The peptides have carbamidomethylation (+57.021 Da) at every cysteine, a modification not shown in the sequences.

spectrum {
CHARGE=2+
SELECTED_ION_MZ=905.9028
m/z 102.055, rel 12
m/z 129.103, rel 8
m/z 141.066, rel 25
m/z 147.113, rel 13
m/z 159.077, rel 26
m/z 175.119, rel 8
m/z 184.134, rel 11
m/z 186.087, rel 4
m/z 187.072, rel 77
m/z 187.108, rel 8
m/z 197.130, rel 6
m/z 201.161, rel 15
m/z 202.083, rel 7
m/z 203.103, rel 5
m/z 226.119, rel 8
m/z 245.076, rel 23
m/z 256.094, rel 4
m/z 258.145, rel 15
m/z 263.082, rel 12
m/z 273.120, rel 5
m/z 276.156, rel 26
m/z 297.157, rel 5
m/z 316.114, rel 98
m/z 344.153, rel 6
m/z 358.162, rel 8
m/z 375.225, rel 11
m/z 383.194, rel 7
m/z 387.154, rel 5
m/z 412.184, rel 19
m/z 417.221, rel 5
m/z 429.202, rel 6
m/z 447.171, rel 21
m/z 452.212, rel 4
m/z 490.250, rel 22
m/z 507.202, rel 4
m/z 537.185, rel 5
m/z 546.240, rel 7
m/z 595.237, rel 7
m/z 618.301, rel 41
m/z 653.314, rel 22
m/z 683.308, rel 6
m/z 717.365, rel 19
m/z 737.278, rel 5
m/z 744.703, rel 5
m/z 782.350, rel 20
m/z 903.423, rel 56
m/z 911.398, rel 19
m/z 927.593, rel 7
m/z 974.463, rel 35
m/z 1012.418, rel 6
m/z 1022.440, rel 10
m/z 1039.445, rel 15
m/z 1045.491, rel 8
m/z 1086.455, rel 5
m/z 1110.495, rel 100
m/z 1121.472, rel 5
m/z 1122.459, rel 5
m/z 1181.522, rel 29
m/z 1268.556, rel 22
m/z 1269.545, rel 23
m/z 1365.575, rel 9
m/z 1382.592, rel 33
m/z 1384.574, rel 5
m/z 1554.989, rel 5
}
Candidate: ADELNSAAQEEYDVEK
Match probability: 0.99
PTMs: none
Elemental formula: C75H115N19O33
Theoretical neutral mass: 1809.7905 Da
Bond coverage: 14 of 15
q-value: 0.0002
Protein match: ATP synthase, putative (Tb11.01.1190, Q383Y7)
Taxon: Trypanosoma brucei
Stretches of unproven order: A1-D2
Fragment ions:
102.055: imm(E)
129.103: y1-H2O
147.113: y1
159.077: a2
187.072: b2
202.083: int(NS)
245.076: int(DE)
258.145: y2-H2O
273.120: int(NSA)
276.156: y2
316.114: b3
358.162: int(DEL)
375.225: y3
387.154: int(QEE)
429.202: b4
490.250: y4
537.185: int(EEYD)
653.314: y5
683.308: b7-H2O
782.350: y6
911.398: y7
1012.418: b10-NH3
1022.440: y8-NH3
1039.445: y8
1110.495: y9
1181.522: y10
1268.556: y11
1365.575: y12-NH3
1382.592: y12

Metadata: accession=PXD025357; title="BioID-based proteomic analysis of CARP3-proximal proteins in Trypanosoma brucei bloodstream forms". Sample source (organism): Trypanosoma brucei. Sample conditions: material: cells; time: bloodstream form. The proteins were cleaved with trypsin. Recorded on Q Exactive. Multiply charged fragments may be listed at their singly charged m/z, since the data were charge-deconvoluted.